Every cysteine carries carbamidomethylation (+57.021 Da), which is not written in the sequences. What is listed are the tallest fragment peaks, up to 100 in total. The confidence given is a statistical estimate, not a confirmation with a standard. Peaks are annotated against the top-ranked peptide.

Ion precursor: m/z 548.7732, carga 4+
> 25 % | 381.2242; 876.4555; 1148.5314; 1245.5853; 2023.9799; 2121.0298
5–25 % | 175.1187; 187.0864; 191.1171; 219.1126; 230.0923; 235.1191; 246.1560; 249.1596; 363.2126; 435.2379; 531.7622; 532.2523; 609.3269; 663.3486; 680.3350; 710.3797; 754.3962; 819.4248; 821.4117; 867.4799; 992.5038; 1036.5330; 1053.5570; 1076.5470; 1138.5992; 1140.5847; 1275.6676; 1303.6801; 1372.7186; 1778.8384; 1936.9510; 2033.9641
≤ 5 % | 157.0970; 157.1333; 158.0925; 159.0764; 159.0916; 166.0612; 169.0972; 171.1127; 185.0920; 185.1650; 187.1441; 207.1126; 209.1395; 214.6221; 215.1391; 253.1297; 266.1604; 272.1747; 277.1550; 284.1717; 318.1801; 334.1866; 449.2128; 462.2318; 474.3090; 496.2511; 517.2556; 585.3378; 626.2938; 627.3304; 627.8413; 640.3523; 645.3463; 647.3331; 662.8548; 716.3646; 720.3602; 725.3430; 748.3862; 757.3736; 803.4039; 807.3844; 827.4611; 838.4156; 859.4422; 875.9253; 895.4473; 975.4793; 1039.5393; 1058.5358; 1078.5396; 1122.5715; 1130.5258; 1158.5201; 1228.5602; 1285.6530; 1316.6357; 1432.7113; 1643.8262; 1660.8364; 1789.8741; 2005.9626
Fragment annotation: 158.0925 -> y1-NH3+, 169.0972 -> b2+, 175.1187 -> y1+, 246.1560 -> y2+, 318.1801 -> internal VAF, 435.2379 -> y11+++, 462.2318 -> y4+, 496.2511 -> y9++, 680.3350 -> y6+, 876.4555 -> y8+, 895.4473 -> y15++, 1303.6801 -> y11+, 1316.6357 -> b11+, 1643.8262 -> y14-NH3+, 1660.8364 -> y14+, 1789.8741 -> y15+, 1936.9510 -> y16+, 2005.9626 -> y17-H2O+, 2023.9799 -> y17+, 2121.0298 -> y18+
ID: APSFEEIDRRDPVAFSEAR, almost certain
Precursor error: -1.0 ppm; Bond coverage: 12 of 18; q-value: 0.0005; From protein: NADH dehydrogenase [ubiquinone] 1 beta subcomplex subunit 10 (NEMVEDRAFT_v1g210238, A7SCQ9); Protein positions: 15-33; Protein's organism: Nematostella vectensis; Observed mass: 2191.064 Da; Residues the ladder does not order: E6-D8, P12-V13, A14-F15, S16-E17

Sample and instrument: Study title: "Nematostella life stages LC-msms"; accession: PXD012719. The sample originates from Nematostella vectensis. The peptides come from proteins digested with trypsin. Instrument = Q Exactive. Multiply charged fragments may be listed at their singly charged m/z, since the data were charge-deconvoluted.